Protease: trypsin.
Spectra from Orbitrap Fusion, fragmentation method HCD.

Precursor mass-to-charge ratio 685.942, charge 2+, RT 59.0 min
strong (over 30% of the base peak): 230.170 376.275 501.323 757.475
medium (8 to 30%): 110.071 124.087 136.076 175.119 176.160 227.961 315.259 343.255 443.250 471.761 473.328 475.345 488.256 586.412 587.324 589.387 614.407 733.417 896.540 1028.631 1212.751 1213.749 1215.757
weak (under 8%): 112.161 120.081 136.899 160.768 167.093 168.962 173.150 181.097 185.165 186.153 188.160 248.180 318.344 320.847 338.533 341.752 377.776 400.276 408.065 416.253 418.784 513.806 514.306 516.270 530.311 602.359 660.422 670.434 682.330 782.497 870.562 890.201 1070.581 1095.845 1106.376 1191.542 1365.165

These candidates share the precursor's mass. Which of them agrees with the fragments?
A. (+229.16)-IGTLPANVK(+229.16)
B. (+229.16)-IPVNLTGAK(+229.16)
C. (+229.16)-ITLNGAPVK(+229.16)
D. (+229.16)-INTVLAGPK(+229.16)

A

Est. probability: 99%
Peak assignments:
- tag ion, 230.170
- a1, 315.259
- b1, 343.255
- y1, 376.275
- b2, 400.276
- a3, 473.328
- y2, 475.345
- b3, 501.323
- a4, 586.412
- y3, 589.387
- b4, 614.407
- y4, 660.422
- y5, 757.475
- b6, 782.497
- y6, 870.562
- b7, 896.540
- y8, 1028.631